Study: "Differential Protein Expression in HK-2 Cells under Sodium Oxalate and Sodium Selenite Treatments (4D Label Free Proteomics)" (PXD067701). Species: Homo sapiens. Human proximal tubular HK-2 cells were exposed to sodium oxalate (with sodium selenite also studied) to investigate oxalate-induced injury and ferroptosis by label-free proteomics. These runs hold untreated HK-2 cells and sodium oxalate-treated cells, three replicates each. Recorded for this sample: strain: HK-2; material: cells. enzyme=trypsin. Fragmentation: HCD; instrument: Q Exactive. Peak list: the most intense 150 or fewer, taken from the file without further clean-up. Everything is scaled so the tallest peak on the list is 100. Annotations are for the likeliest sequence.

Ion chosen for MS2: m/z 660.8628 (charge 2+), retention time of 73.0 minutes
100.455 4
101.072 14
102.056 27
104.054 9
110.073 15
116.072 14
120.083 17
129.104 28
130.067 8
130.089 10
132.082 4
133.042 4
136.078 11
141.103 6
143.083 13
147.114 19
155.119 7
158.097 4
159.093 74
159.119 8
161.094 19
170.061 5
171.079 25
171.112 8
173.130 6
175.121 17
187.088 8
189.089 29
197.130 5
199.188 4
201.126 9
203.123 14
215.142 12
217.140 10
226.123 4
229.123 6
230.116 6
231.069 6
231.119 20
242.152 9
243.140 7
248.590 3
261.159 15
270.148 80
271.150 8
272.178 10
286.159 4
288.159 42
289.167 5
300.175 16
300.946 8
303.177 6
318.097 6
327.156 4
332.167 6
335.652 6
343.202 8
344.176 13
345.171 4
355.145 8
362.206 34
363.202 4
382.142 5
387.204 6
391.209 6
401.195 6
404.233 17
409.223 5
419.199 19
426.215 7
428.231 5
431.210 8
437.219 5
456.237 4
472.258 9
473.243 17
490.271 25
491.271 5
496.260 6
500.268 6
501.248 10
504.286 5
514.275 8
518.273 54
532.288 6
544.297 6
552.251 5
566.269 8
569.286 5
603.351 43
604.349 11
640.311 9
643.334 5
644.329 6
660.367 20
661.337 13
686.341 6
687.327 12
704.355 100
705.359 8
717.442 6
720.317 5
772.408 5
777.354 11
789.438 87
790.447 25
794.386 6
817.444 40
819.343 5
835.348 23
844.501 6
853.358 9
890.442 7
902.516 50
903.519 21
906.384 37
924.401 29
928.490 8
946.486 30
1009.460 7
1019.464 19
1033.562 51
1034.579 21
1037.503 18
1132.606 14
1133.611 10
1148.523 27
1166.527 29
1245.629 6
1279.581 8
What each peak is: 147.114 [y1 +K]; 261.159 [y2 +N]; 362.206 [y3 +T]; 490.271 [y4 +Q]; 603.351 [y5 +L]; 789.438 [y6 +W]; 902.516 [y7 +L]; 1033.562 [y8 +M]; 1132.606 [y9 +V]; 189.089 [b2 +ST]; 288.159 [b3 +V]; 419.199 [b4 +M]; 532.288 [b5 +L]; 129.104 [y1-H2O]; 130.089 [y1-NH3]; 472.258 [y4-H2O]; 473.243 [y4-NH3]; 772.408 [y6-NH3]; 171.079 [b2-H2O]; 270.148 [b3-H2O]; 401.195 [b4-H2O]; 514.275 [b5-H2O]; 161.094 [a2]; 173.130 [TV-CO internal]; 201.126 [TV internal]; 203.123 [VM-CO internal]; 230.116 [QT internal]; 231.119 [VM internal]; 242.152 [LQ internal]; 272.178 [LW-CO internal]; 300.175 [LW internal]; 332.167 [TVM internal]; 343.202 [LQT internal]; 428.231 [WLQ internal]; 544.297 [MLWL internal]; 101.072 [imm Q]; 104.054 [imm M]; 159.093 [imm W]; 271.150 [b3-H2O M+1]; 491.271 [y4 M+1]; 604.349 [y5 M+1]; 790.447 [y6 M+1]; 903.519 [y7 M+1]; 1133.611 [y9 M+1]
Call: STVMLWLQTNK
Posterior probability: 0.99
Chemical formula: C59H97N15O17S
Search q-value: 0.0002
From protein: F-actin-capping protein subunit beta (CAPZB, P47756)
Species: Homo sapiens
Neutral mass: 1319.711 Da